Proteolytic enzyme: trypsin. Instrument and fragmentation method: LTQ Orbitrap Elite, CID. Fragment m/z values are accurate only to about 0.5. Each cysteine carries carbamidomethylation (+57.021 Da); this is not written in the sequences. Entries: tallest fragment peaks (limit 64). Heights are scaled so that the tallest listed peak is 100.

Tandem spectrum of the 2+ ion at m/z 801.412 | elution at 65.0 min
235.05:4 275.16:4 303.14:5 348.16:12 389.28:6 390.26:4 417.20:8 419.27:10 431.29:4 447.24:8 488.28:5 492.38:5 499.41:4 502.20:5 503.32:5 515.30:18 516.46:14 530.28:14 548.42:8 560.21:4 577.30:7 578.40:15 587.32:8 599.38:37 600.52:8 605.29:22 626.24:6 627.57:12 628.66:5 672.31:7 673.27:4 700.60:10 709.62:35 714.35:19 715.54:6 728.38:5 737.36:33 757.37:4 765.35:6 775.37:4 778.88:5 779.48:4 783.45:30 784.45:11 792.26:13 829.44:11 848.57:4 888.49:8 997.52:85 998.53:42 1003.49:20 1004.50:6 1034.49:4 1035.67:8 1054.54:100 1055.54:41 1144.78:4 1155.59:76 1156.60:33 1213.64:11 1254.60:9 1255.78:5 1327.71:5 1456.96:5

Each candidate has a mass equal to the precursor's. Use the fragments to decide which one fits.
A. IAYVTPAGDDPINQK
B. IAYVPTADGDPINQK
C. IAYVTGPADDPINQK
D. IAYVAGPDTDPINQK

C. How many b and y ions does each candidate match? 19 for A, 16 for B, 22 for C and 17 for D.

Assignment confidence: confident, 99%
Interpreted peaks:
ion	m/z
y2+	275.16
y3+	389.28
y4+	502.20
y5+	599.38
y6+	714.35
y7+	829.44
y9+	997.52
y9++	499.41
y10+	1054.54
y11+	1155.59
y11++	578.40
y12+	1254.60
y13++	709.62
b3+	348.16
b4+	447.24
b5+	548.42
b6+	605.29
b9+	888.49
b10+	1003.49
b12+	1213.64
b13+	1327.71
y13-H2O++	700.60
b5-H2O+	530.28
b6-H2O+	587.32
a4+	419.27
a6+	577.30
parent-H2O++	792.26
y5+ isotope	600.52
y6+ isotope	715.54
y9+ isotope	998.53
b10+ isotope	1004.50
y10+ isotope	1055.54
y11+ isotope	1156.60
y12+ isotope	1255.78